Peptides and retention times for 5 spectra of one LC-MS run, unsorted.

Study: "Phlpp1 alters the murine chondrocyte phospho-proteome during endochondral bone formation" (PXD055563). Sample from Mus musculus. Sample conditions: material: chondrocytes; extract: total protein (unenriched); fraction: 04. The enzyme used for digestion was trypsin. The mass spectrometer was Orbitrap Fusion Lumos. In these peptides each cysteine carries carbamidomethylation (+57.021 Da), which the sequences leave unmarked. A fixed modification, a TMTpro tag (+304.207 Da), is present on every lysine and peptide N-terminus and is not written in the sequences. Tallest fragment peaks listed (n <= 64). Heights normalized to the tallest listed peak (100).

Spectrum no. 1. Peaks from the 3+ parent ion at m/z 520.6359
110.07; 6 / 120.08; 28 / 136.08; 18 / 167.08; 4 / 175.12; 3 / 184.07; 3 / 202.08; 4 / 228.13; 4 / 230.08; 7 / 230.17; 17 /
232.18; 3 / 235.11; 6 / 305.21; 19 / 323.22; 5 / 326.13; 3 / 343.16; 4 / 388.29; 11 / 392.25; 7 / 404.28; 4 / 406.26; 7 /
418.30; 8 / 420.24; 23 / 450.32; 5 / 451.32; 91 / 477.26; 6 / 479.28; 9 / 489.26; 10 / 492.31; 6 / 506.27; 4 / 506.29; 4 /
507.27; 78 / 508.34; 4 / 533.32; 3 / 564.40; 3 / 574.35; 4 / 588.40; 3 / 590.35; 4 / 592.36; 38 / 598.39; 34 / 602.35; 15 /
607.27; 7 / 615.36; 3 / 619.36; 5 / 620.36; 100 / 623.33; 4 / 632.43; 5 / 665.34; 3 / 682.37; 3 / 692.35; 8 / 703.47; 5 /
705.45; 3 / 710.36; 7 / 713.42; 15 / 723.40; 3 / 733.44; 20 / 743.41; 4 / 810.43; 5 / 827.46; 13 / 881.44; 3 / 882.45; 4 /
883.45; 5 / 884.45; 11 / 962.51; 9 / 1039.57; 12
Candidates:
- DSIINDFK (confidence 99%)
Fragment ions:
m/z 120.08: imm F
m/z 202.08: ND-CO internal
m/z 228.13: IN internal
m/z 230.08: ND internal
m/z 305.21: cleaved tag
m/z 343.16: IND internal
m/z 392.25: a1+
m/z 420.24: b1+
m/z 451.32: y1+
m/z 479.28: a2+
m/z 489.26: b2-H2O+
m/z 507.27: b2+
m/z 592.36: a3+
m/z 598.39: y2+
m/z 602.35: b3-H2O+
m/z 620.36: b3+
m/z 705.45: a4+
m/z 713.42: y3+
m/z 733.44: b4+
m/z 810.43: y4-NH3+
m/z 827.46: y4+
m/z 962.51: b6+
tR = 90.4 min

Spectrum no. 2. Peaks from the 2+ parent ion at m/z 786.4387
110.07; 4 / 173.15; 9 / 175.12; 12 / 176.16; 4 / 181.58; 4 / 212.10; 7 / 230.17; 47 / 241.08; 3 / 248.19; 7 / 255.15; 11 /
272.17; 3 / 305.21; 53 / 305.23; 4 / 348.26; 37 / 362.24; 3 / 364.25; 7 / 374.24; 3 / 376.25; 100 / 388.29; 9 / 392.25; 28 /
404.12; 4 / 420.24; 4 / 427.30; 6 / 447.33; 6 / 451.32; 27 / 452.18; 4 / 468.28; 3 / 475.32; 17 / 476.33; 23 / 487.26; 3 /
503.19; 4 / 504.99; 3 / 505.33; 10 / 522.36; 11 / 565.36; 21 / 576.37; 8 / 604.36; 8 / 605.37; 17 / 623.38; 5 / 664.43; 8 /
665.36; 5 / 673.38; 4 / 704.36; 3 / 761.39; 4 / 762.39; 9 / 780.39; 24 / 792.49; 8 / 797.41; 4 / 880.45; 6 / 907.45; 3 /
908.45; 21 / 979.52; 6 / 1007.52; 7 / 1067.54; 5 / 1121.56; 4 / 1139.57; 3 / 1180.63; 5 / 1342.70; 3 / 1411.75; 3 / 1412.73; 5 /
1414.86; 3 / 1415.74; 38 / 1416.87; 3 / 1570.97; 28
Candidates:
- SICDQVNK (confidence 99%)
Fragment ions:
m/z 305.21: cleaved tag
m/z 364.25: a1+
m/z 392.25: b1+
m/z 404.12: CDQ internal
m/z 451.32: y1+
m/z 503.19: CDQV internal
m/z 505.33: b2+
m/z 565.36: y2+
m/z 664.43: y3+
m/z 665.36: b3+
m/z 780.39: b4+
m/z 792.49: y4+
m/z 880.45: a5+
m/z 908.45: b5+
m/z 979.52: a6+
m/z 1007.52: b6+
m/z 1067.54: y6+
m/z 1121.56: b7+
m/z 1180.63: y7+
tR = 54.9 min

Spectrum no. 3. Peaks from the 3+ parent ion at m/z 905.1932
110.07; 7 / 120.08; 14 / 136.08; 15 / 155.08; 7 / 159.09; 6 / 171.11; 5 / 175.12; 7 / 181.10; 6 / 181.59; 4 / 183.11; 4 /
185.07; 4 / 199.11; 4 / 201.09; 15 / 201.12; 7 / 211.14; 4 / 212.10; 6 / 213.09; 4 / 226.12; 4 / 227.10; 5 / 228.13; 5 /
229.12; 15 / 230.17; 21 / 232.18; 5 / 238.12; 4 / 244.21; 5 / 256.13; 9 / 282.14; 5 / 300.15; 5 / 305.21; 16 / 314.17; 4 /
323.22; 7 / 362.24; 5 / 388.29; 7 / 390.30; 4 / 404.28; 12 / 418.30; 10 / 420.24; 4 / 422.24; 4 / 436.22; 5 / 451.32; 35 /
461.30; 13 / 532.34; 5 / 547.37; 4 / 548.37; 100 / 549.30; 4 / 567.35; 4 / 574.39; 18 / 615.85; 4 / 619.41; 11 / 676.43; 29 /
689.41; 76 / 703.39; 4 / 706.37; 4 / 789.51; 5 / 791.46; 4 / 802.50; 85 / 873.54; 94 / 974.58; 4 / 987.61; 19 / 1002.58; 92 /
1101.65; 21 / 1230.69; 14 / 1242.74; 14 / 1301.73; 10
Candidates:
- GVIDLAEVEAVAPGTPTIGAPK (confidence 99%)
Fragment ions:
m/z 155.08: PG internal
m/z 171.11: AV internal
m/z 181.10: TP-H2O internal
m/z 199.11: TP internal
m/z 201.09: AE internal
m/z 201.12: ID-CO internal
m/z 226.12: APG internal
m/z 229.12: ID internal
m/z 238.12: PGT-H2O internal
m/z 256.13: PGT internal
m/z 300.15: DLA internal
m/z 305.21: cleaved tag
m/z 314.17: LAE internal
m/z 362.24: b1+
m/z 451.32: y1+
m/z 461.30: b2+
m/z 548.37: y2+
m/z 574.39: b3+
m/z 619.41: y3+
m/z 676.43: y4+
m/z 689.41: b4+
m/z 789.51: y5+
m/z 802.50: b5+
m/z 873.54: b6+
m/z 974.58: a7+
m/z 987.61: y7+
m/z 1002.58: b7+
m/z 1101.65: b8+
m/z 1230.69: b9+
m/z 1242.74: y10+
m/z 1301.73: b10+
tR = 111.9 min

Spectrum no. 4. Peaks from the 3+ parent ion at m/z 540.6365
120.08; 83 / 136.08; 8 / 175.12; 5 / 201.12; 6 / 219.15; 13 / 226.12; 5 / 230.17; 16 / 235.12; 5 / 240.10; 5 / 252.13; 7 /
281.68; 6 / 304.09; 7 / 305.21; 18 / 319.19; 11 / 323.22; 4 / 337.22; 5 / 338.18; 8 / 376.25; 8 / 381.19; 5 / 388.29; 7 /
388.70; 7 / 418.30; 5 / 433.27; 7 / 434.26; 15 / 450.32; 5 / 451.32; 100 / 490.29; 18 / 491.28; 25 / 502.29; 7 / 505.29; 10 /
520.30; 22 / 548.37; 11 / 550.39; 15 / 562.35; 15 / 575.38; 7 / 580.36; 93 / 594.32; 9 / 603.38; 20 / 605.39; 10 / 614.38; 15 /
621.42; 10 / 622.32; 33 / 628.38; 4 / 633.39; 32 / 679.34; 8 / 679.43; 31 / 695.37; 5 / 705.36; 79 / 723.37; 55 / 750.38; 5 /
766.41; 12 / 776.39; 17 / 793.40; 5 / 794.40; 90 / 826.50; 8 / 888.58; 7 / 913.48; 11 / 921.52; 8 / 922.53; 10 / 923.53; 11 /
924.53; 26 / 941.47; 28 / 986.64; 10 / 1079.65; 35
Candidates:
- EGMTAFVEK (confidence 99%)
Fragment ions:
m/z 120.08: imm F
m/z 281.68: y2-H2O++
m/z 305.21: cleaved tag
m/z 434.26: b1+
m/z 451.32: y1+
m/z 491.28: b2+
m/z 562.35: y2-H2O+
m/z 580.36: y2+
m/z 594.32: a3+
m/z 622.32: b3+
m/z 679.43: y3+
m/z 695.37: a4+
m/z 705.36: b4-H2O+
m/z 723.37: b4+
m/z 766.41: a5+
m/z 776.39: b5-H2O+
m/z 794.40: b5+
m/z 826.50: y4+
m/z 913.48: a6+
m/z 941.47: b6+
tR = 80.8 min

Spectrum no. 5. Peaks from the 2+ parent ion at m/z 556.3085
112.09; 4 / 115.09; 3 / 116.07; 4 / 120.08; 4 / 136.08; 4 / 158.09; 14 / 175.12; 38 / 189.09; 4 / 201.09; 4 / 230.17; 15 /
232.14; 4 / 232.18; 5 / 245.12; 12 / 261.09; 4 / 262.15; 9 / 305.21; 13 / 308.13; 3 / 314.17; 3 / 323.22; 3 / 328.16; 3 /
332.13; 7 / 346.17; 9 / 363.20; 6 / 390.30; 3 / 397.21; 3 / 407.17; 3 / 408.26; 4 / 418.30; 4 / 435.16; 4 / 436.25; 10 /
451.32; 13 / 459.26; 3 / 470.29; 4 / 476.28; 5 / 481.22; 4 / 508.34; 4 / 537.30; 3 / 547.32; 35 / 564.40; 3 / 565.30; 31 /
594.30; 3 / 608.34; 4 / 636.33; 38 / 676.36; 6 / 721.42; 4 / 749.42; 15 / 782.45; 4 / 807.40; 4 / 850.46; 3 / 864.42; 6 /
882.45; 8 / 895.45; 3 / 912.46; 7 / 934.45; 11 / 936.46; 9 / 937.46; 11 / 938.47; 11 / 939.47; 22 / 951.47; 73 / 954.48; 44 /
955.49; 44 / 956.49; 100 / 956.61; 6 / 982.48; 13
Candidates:
- MEALTSR (confidence 99%)
Fragment ions:
m/z 112.09: imm R-NH3
m/z 158.09: y1-NH3+
m/z 175.12: y1+
m/z 245.12: y2-NH3+
m/z 262.15: y2+
m/z 305.21: cleaved tag
m/z 314.17: EAL internal
m/z 346.17: y3-NH3+
m/z 363.20: y3+
m/z 408.26: a1+
m/z 436.25: b1+
m/z 459.26: y4-NH3+
m/z 476.28: y4+
m/z 537.30: a2+
m/z 547.32: y5+
m/z 565.30: b2+
m/z 608.34: a3+
m/z 636.33: b3+
m/z 676.36: y6+
m/z 721.42: a4+
m/z 749.42: b4+
m/z 850.46: b5+
tR = 55.5 min